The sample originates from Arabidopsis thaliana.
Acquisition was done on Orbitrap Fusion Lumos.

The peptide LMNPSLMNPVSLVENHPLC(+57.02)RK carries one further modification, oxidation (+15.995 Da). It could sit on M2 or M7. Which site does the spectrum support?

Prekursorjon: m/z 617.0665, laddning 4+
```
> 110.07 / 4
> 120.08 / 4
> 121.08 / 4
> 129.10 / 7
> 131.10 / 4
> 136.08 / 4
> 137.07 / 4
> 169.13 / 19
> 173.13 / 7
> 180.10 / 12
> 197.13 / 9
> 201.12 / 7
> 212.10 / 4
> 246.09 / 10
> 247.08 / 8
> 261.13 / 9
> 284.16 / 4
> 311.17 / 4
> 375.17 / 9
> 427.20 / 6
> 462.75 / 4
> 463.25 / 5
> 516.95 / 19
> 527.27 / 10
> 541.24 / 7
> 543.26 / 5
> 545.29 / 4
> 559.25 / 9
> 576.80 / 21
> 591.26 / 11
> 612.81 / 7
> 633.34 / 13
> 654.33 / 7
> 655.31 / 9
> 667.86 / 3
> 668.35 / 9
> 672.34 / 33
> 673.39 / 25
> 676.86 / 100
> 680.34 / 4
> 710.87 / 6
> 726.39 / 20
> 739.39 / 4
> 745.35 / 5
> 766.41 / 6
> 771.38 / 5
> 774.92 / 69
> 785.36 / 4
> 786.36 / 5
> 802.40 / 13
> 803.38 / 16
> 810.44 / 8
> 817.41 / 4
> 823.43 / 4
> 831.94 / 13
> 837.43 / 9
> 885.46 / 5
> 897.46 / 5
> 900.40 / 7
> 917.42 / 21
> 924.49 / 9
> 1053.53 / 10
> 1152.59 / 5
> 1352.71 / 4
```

Take b2 at 261.13, b3 at 375.17 and b6 at 672.34: this evidence fits M2 and not M7. The site is M2, and the peptide is written LM(+15.99)NPSLMNPVSLVENHPLC(+57.02)RK.

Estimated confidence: 0.99
Matched peaks: {"immonium H": 110.07, "y1-H2O": 129.10, "int(SL-CO)": 173.13, "b2-CH4SO": 197.13, "int(SL)": 201.12, "int(NP)": 212.10, "int(MN)": 246.09, "b2": 261.13, "int(PVS)": 284.16, "b3-CH4SO": 311.17, "b3": 375.17, "y7^2": 462.75, "y3": 463.25, "y13^3": 516.95, "y8^2": 527.27, "b5-H2O": 541.24, "int(PSLMN)": 543.26, "b5": 559.25, "y9^2": 576.80, "prec-NH3^4": 612.81, "y10^2": 633.34, "b6-H2O": 654.33, "b6-NH3": 655.31, "y11-H2O^2": 667.86, "y11-NH3^2": 668.35, "b6": 672.34, "y11^2": 676.86, "y12^2": 726.39, "b7-CH4SO": 739.39, "y13-NH3^2": 766.41, "y13^2": 774.92, "b7-H2O": 785.36, "b7-NH3": 786.36, "b7": 803.38, "y6": 810.44, "y14-NH3^2": 823.43, "y14^2": 831.94, "y15^2": 897.46, "b8-NH3": 900.40, "b8": 917.42, "y7": 924.49, "y8": 1053.53, "y9": 1152.59, "y11": 1352.71}